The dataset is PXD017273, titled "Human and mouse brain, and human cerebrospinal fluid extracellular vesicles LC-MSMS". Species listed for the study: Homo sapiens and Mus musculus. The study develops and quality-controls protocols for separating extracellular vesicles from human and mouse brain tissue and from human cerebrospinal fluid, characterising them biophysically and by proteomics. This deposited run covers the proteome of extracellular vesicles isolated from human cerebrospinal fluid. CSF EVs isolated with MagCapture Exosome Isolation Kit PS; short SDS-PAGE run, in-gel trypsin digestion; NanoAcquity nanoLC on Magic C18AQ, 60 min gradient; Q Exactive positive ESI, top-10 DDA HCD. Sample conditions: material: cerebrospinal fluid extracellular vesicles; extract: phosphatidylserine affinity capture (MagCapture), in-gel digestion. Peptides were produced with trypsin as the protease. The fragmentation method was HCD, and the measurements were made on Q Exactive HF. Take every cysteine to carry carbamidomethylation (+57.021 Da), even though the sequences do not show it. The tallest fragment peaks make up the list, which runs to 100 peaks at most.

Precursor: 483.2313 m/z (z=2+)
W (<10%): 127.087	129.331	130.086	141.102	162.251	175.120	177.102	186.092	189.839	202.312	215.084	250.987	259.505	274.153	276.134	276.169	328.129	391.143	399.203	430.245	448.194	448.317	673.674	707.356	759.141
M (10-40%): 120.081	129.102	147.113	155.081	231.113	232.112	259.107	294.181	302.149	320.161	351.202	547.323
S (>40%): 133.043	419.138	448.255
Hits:
1. [Gln->pyro-Glu]-QFCVPGFK 99%
Chemical formula: C46H64N10O11S; Calculated mass: 964.4477 Da; Mass error: +0.4 ppm; Matched intensity: 84%; Cleavages seen: 6 of 7; Protein match: Choline transporter-like protein 2 (SLC44A2, Q8IWA5); Position in protein: 137-144
Assignments: 147.11 [y1], 294.18 [y2], 351.20 [y3], 448.26 [y4], 547.32 [y5], 707.36 [y6], 259.11 [b2], 419.14 [b3], 129.10 [y1-H2O], 130.09 [y1-NH3], 276.17 [y2-H2O], 430.25 [y4-H2O], 231.11 [a2], 391.14 [a3], 127.09 [int(PG-CO)], 155.08 [int(PG)], 302.15 [int(PGF)], 120.08 [immonium F], 133.04 [immonium C(cam)]